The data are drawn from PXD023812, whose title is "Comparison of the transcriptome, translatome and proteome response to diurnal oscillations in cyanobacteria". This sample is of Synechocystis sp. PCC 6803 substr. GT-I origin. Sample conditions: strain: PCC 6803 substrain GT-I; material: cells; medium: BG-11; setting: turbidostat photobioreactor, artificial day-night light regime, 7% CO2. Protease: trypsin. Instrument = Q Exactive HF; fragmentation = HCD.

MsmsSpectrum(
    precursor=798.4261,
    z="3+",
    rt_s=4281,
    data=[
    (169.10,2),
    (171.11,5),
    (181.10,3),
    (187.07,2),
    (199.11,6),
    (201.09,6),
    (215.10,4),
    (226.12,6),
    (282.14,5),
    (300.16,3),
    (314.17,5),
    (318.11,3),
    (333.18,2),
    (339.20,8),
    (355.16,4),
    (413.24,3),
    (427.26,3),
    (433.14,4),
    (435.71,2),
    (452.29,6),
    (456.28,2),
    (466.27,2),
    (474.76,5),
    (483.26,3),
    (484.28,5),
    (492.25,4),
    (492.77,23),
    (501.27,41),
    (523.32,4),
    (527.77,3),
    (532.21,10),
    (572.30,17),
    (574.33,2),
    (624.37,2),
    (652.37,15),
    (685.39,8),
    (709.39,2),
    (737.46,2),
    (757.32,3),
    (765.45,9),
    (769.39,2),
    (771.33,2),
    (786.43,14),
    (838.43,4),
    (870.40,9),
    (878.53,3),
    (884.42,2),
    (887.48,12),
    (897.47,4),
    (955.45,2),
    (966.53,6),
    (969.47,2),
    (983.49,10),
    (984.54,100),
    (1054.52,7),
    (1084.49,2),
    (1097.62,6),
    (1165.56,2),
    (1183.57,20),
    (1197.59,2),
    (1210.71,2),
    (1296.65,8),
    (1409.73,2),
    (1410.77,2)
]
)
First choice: VDMGEPQLLAELIPTTLAPAGEK, 99%
PTMs: none
Molecular formula: C106H177N25O35S
Calculated monoisotopic mass: 2392.2560 Da
Mass error: +0.2 ppm
Bond coverage: 15 of 22
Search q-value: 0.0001
Observed mass: 2392.256 Da
Explained peaks: 333.18 (y3 +GEK); 501.27 (y5 +PA); 572.30 (y6 +A); 685.39 (y7 +L); 786.43 (y8 +T); 887.48 (y9 +T); 984.54 (y10 +P); 492.77 (y10(2+)); 1097.62 (y11 +I); 1210.71 (y12 +L); 215.10 (b2 +VD); 532.21 (b5 +MGE); 757.32 (b7 +PQ); 870.40 (b8 +L); 983.49 (b9 +L); 1054.52 (b10 +A); 1183.57 (b11 +E); 1296.65 (b12 +L); 1409.73 (b13 +I); 483.26 (y5-H2O); 966.53 (y10-H2O); 1165.56 (b11-H2O); 169.10 (internal AP); 171.11 (internal PT-CO); 181.10 (internal PT-H2O); 187.07 (internal GE); 199.11 (internal PT); 201.09 (internal AE); 226.12 (internal PQ); 282.14 (internal PTT-H2O); 300.16 (internal PTT); 314.17 (internal LAE); 318.11 (internal MGE); 339.20 (internal PQL); 355.16 (internal EPQ); 413.24 (internal IPTT); 427.26 (internal LLAE); 433.14 (internal DMGE); 452.29 (internal PQLL); 484.28 (internal PTTLA); 523.32 (internal PQLLA); 652.37 (internal PQLLAE)